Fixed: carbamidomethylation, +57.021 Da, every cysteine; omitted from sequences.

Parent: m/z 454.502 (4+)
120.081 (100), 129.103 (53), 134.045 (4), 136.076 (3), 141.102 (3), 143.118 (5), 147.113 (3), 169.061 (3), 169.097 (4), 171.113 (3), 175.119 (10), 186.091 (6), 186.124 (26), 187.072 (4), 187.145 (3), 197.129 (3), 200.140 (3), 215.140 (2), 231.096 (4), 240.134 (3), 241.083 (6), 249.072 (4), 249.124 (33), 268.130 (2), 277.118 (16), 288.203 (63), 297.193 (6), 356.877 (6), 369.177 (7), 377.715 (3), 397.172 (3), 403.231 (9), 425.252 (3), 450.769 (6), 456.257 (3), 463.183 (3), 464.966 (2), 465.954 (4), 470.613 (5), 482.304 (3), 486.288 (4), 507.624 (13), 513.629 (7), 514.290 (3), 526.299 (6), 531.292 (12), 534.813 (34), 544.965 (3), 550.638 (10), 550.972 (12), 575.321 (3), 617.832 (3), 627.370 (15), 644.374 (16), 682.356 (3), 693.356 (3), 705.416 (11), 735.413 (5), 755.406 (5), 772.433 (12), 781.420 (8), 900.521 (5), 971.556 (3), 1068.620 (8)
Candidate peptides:
1) FEEGVGKPAKQLQDLR	secure
Molecular formula: C80H131N23O25; Calculated monoisotopic mass: 1813.9686 Da; Protein match: Exocyst complex component 8 (EXOC8, Q8IYI6); Location: 693-708; Species: Homo sapiens; Order taken from the database: F1-E2, G6-K7
Peak labels:
120.081,Imm-F
288.203,y2
534.813,y9++
249.124,a2
186.124,internal-GK
277.118,b2
644.374,y5
627.370,y11++
531.292,y4
772.433,y6
705.416,y13++
175.119,y1
403.231,y3
1068.620,y9
513.629,y14+++
356.877,y9+++
450.769,y7++
526.299,y9-NH3++
297.193,internal-KPA
755.406,y6-NH3
470.613,y13+++
900.521,y7
187.072,internal-EG
486.288,y8++
169.097,internal-PA
425.252,internal-PAKQ
141.102,internal-PA-CO
377.715,y6-H2O++
200.140,internal-AK
169.061,internal-EG-H2O
463.183,b4

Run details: Sample source (organism): Homo sapiens. Digestion of the proteins employed trypsin. The fragments were produced by HCD.